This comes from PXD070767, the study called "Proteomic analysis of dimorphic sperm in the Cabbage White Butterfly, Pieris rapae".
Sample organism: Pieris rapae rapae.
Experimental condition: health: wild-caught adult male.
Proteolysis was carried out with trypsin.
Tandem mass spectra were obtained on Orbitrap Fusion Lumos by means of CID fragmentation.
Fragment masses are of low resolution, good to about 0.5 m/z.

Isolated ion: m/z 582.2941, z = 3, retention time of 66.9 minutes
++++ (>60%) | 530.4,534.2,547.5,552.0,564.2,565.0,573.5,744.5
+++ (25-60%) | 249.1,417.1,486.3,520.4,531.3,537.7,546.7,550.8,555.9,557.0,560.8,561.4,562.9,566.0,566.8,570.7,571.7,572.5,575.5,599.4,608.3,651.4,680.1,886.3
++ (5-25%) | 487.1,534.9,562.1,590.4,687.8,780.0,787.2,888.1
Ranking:
* GSIEEDADREIIEIR (prob. 0.90)
Modifications: none
Monoisotopic mass: 1743.8639 Da
Precursor mass error: -2.0 ppm
Bonds covered: 5 of 14
Measured neutral mass: 1743.860 Da
Order taken from the database: G1-I3, E5-E10, E13-R15
Ion assignments: y3 417.1 | y4 530.4 | b10^2 552.0 | b11-H2O^2 599.4 | b11^2 608.3 | y11^2 680.1 | y12^2 744.5